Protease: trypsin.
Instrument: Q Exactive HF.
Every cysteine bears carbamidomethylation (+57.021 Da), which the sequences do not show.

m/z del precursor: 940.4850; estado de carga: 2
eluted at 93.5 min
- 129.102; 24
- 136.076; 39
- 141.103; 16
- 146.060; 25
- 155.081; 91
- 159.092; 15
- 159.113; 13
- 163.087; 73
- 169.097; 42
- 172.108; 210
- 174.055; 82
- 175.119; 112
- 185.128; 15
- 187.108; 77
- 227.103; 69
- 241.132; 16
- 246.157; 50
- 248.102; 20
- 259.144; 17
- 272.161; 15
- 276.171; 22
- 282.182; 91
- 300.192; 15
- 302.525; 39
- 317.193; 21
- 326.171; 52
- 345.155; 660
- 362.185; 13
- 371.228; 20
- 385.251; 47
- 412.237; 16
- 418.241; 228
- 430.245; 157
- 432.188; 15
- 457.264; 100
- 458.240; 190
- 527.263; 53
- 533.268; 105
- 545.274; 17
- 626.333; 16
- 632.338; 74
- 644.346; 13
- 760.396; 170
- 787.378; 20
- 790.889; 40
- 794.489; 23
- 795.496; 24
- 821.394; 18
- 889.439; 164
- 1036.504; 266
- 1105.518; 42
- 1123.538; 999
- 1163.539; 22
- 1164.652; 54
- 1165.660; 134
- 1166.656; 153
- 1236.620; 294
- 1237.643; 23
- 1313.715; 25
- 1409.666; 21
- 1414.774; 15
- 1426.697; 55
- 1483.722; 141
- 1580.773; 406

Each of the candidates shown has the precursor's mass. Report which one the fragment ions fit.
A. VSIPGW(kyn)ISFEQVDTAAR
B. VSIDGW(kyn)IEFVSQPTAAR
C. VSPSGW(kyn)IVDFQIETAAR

VSIPGW(kyn)ISFEQVDTAAR, labeled A. Matched b and y ions by option: 18 for A, 8 for B and 5 for C.

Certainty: 90%
Peak annotations: 1123.54 -> y10, 345.16 -> internal PGW(kyn), 1580.77 -> y14, 1236.62 -> y11, 1036.50 -> y9, 418.24 -> y4, 458.24 -> internal IPGW(kyn), 760.40 -> y7, 889.44 -> y8, 1483.72 -> y13, 175.12 -> y1, 533.27 -> y5, 155.08 -> internal PG, 282.18 -> b3-H2O, 187.11 -> b2, 632.34 -> y6, 1426.70 -> y12, 246.16 -> y2, 1105.52 -> y10-H2O, 169.10 -> b2-H2O, 790.89 -> y14 2+, 1409.67 -> y12-NH3, 317.19 -> y3, 248.10 -> internal GW(kyn), 545.27 -> internal PGW(kyn)IS, 626.33 -> b6-H2O, 300.19 -> b3, 159.09 -> imm. W, 644.35 -> b6, 159.11 -> a2